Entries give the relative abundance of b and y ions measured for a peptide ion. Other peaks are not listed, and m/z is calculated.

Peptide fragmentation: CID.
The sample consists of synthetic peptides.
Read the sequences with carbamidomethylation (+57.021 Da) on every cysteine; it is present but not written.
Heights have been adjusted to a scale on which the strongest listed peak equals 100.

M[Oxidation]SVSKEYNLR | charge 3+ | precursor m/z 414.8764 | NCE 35
175.119	8	y1
201.627	2	y3++
235.075	18	b2
275.139	4	b5++
283.158	7	y4++
288.203	14	y2
334.143	17	b3
347.680	3	y5++
402.246	31	y3
411.727	1	y6++
421.175	2	b4
421.192	2	b7++
455.243	88	y7++
478.213	3	b8++
504.777	100	y8++
534.755	6	b9++
548.293	81	y9++
549.270	8	b5
565.309	14	y4
678.313	3	b6
694.352	7	y5
822.447	1	y6
841.376	1	b7
909.479	1	y7
955.419	1	b8

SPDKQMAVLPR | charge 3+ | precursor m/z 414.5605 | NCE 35
175.119	4	y1
185.092	7	b2
193.132	3	y3++
214.611	1	b4++
242.666	13	y4++
272.172	37	y2
278.184	5	y5++
300.119	4	b3
344.160	11	b6++
379.679	80	b7++
385.256	80	y3
407.734	4	y7++
428.214	5	b4
429.213	18	b8++
471.781	8	y8++
484.324	100	y4
485.755	40	b9++
529.295	24	y9++
534.281	1	b10++
555.361	28	y5
556.273	15	b5
577.821	4	y10++
686.402	2	y6
687.313	8	b6
758.350	18	b7
814.460	1	y7
857.419	5	b8
970.503	1	b9

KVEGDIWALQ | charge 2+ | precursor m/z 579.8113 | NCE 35
228.171	1	b2
260.160	19	y2
265.134	1	b5++
321.676	1	b6++
331.198	10	y3
357.213	4	b3
414.235	1	b4
450.235	7	b8++
506.777	18	b9++
517.277	29	y4
529.262	9	b5
630.361	7	y5
642.346	33	b6
745.388	1	y6
802.409	4	y7
828.425	29	b7
899.462	48	b8
931.452	5	y8
1012.546	100	b9
1030.520	1	y9

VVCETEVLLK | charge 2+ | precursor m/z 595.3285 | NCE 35
199.144	11	b2
260.197	5	y2
359.175	8	b3
373.281	7	y3
472.349	6	y4
488.217	4	b4
496.260	100	y8++
545.794	8	y9++
589.265	1	b5
601.392	3	y5
702.440	12	y6
718.308	2	b6
817.376	5	b7
831.482	24	y7
930.460	7	b8
991.513	92	y8
1043.544	10	b9
1090.581	1	y9

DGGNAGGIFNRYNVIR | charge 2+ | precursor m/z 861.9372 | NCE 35
288.203	1	y2
344.120	1	b4
387.271	1	y3
415.157	1	b5
472.179	1	b6
501.314	1	y4
529.200	1	b7
530.252	1	b11++
541.299	1	y8++
626.352	1	y10++
642.284	1	b8
654.862	1	y11++
664.378	2	y5
668.805	1	b13++
690.381	1	y12++
718.339	1	b14++
747.402	1	y13++
774.881	1	b15++
775.913	1	y14++
789.353	1	b9
804.424	100	y15++
820.479	1	y6
903.396	1	b10
934.522	1	y7
1059.497	1	b11
1081.590	1	y8
1194.674	1	y9
1222.560	1	b12
1251.696	1	y10
1308.717	1	y11
1336.603	1	b13
1379.754	1	y12
1435.671	1	b14
1493.797	1	y13
1548.755	3	b15
1550.819	1	y14